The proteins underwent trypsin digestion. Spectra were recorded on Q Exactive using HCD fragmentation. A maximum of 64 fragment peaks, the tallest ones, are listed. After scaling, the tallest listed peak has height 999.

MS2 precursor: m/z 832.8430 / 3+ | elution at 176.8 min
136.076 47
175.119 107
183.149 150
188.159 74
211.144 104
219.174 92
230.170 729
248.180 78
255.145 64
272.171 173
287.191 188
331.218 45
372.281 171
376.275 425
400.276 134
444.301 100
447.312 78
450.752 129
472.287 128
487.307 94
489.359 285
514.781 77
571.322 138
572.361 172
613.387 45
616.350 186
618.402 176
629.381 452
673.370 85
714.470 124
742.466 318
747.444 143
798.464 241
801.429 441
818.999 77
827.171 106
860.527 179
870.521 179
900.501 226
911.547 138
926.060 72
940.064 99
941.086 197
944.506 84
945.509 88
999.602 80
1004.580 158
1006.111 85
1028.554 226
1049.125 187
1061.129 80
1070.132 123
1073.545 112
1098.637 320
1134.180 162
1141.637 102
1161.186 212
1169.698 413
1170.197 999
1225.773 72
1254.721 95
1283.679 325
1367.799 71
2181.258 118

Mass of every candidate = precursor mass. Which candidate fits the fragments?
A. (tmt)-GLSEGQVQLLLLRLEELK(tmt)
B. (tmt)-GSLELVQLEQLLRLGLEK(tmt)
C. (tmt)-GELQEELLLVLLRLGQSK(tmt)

Choose A, (tmt)-GLSEGQVQLLLLRLEELK(tmt). Tally of matched b and y ions: 22 for A, 9 for B and 6 for C.

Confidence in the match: 99%
Peak annotations: 230.170 (whole tag), 287.191 (b1), 372.281 (a2), 376.275 (y1), 400.276 (b2), 487.307 (b3), 489.359 (y2), 613.387 (y8-NH3++), 616.350 (b4), 618.402 (y3), 673.370 (b5), 747.444 (y4), 801.429 (b6), 818.999 (b13++), 827.171 (precursor-NH3+++), 860.527 (y5), 900.501 (b7), 940.064 (b15++), 941.086 (y14++), 999.602 (y6-NH3), 1004.580 (b16++), 1028.554 (b8), 1049.125 (y16++), 1061.129 (b17++), 1141.637 (b9), 1225.773 (y8-NH3), 1254.721 (b10), 1367.799 (b11)